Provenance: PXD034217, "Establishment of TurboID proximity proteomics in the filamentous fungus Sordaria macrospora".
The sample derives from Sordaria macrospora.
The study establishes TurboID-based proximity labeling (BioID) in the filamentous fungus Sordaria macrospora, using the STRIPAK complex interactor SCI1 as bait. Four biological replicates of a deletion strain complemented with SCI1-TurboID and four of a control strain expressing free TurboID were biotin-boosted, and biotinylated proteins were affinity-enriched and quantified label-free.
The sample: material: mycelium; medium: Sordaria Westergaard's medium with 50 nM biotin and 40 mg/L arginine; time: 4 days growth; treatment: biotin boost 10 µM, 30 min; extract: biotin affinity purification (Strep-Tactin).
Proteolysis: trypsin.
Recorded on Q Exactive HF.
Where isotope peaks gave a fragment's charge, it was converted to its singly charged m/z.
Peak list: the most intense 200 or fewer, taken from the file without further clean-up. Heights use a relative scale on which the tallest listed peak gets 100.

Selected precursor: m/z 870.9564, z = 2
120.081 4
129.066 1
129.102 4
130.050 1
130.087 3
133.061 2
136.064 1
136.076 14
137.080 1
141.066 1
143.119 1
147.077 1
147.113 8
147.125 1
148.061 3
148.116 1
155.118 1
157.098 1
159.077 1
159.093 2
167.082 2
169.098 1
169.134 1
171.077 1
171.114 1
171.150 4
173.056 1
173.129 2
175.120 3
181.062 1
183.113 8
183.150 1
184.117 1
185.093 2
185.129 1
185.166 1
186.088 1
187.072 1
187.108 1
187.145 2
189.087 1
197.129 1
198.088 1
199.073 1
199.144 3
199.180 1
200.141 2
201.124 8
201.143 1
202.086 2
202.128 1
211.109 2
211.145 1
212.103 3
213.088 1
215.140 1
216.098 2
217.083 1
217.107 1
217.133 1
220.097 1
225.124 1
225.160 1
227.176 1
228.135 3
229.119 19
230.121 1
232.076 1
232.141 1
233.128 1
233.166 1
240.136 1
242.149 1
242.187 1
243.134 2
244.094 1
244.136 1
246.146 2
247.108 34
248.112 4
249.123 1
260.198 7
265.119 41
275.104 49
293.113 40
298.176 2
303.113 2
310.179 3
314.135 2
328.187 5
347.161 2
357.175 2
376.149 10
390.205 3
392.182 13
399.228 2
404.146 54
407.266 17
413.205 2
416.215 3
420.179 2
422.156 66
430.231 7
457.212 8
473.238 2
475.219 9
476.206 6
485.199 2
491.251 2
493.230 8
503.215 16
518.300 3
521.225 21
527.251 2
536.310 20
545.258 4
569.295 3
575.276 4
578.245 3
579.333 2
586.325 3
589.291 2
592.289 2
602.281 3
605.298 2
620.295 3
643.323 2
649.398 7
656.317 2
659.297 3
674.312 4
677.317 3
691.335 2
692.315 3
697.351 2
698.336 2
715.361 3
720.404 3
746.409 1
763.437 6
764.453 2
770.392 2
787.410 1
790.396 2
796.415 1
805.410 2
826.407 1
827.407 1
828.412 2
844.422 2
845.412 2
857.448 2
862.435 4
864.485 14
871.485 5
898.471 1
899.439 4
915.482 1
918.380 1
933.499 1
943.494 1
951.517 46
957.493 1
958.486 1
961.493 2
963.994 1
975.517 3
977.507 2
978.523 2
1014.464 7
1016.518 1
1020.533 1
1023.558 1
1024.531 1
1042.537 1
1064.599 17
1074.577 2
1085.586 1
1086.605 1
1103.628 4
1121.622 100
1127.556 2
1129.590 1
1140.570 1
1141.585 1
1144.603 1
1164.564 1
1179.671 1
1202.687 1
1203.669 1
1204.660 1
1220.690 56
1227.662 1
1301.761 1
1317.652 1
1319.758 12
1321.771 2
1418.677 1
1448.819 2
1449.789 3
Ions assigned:
ion	m/z
y1+ +K	147.113
y2+ +L	260.198
y3+ +F	407.266
y4+ +E	536.310
y5+ +I	649.398
y6+ +N	763.437
y7+ +T	864.485
y8+ +S	951.517
y9+ +L	1064.599
y10+ +G	1121.622
y11+ +V	1220.690
y12+ +V	1319.758
b2+ +EY	293.113
b3+ +E	422.156
b4+ +V	521.225
b5+ +V	620.295
b6+ +G	677.317
b7+ +L	790.396
y1-H2O+	129.102
y1-NH3+	130.087
y2-H2O+	242.187
y4-H2O+	518.300
y6-NH3+	746.409
y8-H2O+	933.499
y11-H2O+	1202.687
y11-NH3+	1203.669
b2-H2O+	275.104
b3-H2O+	404.146
b4-H2O+	503.215
b5-H2O+	602.281
a2+	265.119
a4+	493.230
int GL-CO	143.119
int VG	157.098
int ST-H2O	171.077
int GL	171.114
int VV-CO	171.150
int LS-CO	173.129
int LS-H2O	183.113
int ST	189.087
int TN-H2O	198.088
int VV	199.144
int NI-CO	200.141
int LS	201.124
int EV-H2O	211.109
int IE-CO	215.140
int TN	216.098
int IE-H2O	225.124
int NI	228.135
int EV	229.119
int IE	243.134
int EVV-H2O	310.179
int EVV	328.187
int NIE	357.175
int IEF	390.205
int YEV	392.182
int LSTN	416.215
int YEVV	491.251
Imm-F	120.081
Imm-Y	136.076
Imm-Y M+1	137.080
y1+ M+1	148.116
int LS-H2O M+1	184.117
int NI-CO M+1	201.143
int LS M+1	202.128
int EV M+1	230.121
int IE M+1	244.136
Assignment: EYEVVGLSTNIEFLK (very strong)
Modified residues: none | Calculated monoisotopic mass: 1739.8982 Da | Intensity explained: 73% | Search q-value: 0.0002 | Species: Sordaria macrospora | Observed mass: 1739.898 Da | Stretches of unproven order: E1-Y2